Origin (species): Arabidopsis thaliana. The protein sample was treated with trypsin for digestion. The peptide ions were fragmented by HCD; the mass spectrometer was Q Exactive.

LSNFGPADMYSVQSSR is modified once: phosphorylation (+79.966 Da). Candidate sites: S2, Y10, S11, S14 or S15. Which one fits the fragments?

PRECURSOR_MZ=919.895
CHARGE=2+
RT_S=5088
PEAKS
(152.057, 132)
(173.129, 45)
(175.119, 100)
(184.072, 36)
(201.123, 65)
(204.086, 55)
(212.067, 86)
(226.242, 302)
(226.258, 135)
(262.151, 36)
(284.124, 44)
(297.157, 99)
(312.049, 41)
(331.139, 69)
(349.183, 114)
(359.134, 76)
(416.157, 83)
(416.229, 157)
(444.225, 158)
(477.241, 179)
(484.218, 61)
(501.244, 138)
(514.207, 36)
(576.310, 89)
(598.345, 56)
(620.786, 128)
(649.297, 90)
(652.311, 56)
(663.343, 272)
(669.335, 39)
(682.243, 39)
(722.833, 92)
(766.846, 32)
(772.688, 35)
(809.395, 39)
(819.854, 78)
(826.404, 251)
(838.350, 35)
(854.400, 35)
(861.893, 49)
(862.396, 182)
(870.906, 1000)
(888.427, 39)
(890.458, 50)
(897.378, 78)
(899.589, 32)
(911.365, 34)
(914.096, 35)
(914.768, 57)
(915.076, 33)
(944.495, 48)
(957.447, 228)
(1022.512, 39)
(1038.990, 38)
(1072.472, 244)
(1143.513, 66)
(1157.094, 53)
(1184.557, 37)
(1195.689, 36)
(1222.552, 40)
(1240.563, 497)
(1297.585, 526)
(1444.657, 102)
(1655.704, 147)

Localization to S2 is in line with y7 at 826.404, y11 at 1240.563 and y12 at 1297.585; localization to Y10 is not. S2 fits y6 at 663.343, y11 at 1240.563 and y12 at 1297.585; the alternative, S11, fails to. Judged by y6 at 663.343, y11 at 1240.563 and y12 at 1297.585, the fit is to S2 and not to S14. S2 is the site: LS(ph)NFGPADMYSVQSSR.

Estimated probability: 0.99
Identified fragments:
175.119: y1
262.151: y2
284.124: PAD internal
297.157: b3-H3PO4
349.183: y3
444.225: b4-H3PO4
477.241: y4
501.244: b5-H3PO4
576.310: y5
620.786: y11^2
649.297: y12^2
663.343: y6
669.335: b7-H3PO4
722.833: y13^2
826.404: y7
870.906: parent-H3PO4^2
957.447: y8
1072.472: y9
1143.513: y10
1222.552: y11-H2O
1240.563: y11
1297.585: y12
1444.657: y13